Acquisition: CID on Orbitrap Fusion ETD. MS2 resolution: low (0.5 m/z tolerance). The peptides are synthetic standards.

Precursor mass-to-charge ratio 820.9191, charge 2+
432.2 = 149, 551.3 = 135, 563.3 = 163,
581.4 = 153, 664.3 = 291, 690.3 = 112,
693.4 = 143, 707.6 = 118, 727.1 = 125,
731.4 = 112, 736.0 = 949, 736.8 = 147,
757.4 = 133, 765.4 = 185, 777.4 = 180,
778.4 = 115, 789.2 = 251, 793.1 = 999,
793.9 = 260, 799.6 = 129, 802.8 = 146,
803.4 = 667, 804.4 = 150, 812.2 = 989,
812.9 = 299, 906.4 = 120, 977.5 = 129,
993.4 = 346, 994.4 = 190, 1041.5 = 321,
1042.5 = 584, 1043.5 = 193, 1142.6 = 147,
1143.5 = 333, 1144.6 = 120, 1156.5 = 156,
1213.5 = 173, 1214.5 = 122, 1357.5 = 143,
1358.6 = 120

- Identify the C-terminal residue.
  R (arginine).

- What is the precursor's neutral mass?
  By the relation M = (m/z − 1.00728) × 2, M is 1639.824 Da.

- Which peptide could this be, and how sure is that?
  AVIGSGYSEITMAVSR (near certain, 99%)

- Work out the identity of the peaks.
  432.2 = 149 y4, 551.3 = 135 unassigned, 563.3 = 163 y5,
581.4 = 153 unassigned, 664.3 = 291 y6, 690.3 = 112 unassigned,
693.4 = 143 unassigned, 707.6 = 118 unassigned, 727.1 = 125 unassigned,
731.4 = 112 unassigned, 736.0 = 949 y14^2, 736.8 = 147 unassigned,
757.4 = 133 unassigned, 765.4 = 185 unassigned, 777.4 = 180 y7,
778.4 = 115 y7 13C, 789.2 = 251 unassigned, 793.1 = 999 unassigned,
793.9 = 260 unassigned, 799.6 = 129 unassigned, 802.8 = 146 unassigned,
803.4 = 667 unassigned, 804.4 = 150 unassigned, 812.2 = 989 p-H2O^2,
812.9 = 299 unassigned, 906.4 = 120 y8, 977.5 = 129 b10,
993.4 = 346 y9, 994.4 = 190 y9 13C, 1041.5 = 321 unassigned,
1042.5 = 584 unassigned, 1043.5 = 193 unassigned, 1142.6 = 147 unassigned,
1143.5 = 333 unassigned, 1144.6 = 120 unassigned, 1156.5 = 156 y10,
1213.5 = 173 y11, 1214.5 = 122 y11 13C, 1357.5 = 143 y13,
1358.6 = 120 y13 13C

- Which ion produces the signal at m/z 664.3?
  m/z 664.3 is y6: the last 6 residues (TMAVSR), charge 1+.

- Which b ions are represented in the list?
  b10.